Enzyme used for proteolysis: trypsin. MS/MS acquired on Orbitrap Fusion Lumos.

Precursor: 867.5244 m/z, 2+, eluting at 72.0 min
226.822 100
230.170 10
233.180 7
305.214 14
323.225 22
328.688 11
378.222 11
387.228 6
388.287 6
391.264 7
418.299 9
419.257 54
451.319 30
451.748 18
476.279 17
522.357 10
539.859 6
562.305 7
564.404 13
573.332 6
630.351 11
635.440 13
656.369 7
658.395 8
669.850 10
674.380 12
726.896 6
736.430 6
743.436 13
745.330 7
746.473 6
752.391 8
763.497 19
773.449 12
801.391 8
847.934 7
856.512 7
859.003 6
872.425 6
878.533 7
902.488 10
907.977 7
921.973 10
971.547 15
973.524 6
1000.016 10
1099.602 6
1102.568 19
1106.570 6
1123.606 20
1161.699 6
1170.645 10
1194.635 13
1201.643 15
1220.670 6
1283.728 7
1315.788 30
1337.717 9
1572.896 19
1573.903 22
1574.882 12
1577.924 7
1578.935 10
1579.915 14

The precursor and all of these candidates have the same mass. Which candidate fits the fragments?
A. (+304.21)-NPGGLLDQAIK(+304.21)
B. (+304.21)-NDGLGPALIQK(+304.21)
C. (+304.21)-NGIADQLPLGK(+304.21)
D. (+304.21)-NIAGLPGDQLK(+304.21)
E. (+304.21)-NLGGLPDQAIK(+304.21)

A, i.e. (+304.21)-NPGGLLDQAIK(+304.21).

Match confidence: near certain, 99%
Fragment ions: {"305.214": "whole tag", "391.264": "a1", "419.257": "b1", "451.319": "y1", "564.404": "y2", "573.332": "b3", "630.351": "b4", "635.440": "y3", "658.395": "y10²⁺", "743.436": "b5", "746.473": "y4-NH3", "763.497": "y4", "856.512": "b6", "859.003": "prec-NH3²⁺", "878.533": "y5", "971.547": "b7", "1099.602": "b8", "1161.699": "y8", "1170.645": "b9", "1283.728": "b10", "1315.788": "y10"}